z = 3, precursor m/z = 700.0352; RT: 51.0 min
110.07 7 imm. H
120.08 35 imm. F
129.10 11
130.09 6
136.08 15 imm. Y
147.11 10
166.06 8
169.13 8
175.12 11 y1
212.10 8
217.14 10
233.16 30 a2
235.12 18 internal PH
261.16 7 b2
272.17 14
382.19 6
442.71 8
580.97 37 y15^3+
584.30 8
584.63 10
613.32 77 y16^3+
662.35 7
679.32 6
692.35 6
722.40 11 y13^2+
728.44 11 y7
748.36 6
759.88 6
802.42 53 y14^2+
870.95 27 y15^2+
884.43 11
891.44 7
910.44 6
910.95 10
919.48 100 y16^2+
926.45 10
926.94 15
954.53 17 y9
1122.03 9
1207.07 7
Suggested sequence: LFPHC(cam)GRLYPEGLAQLAR
Confidence: 90%
Also possible: n/a
Formula: C95H148N28O24S | Monoisotopic mass: 2097.0942 Da | Intensity explained: 68% | Bond coverage: 7 of 17 | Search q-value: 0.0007

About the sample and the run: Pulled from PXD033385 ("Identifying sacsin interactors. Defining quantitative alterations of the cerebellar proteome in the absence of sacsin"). Species in the dataset: Homo sapiens and Mus musculus. Experimental condition: strain: C57BL/6; material: cerebellum; genotype: Sacs knockout; extract: whole tissue lysate (8 M urea); method: Orbitrap Exploris 480. Proteolysis was carried out with trypsin. Fragmentation type: HCD.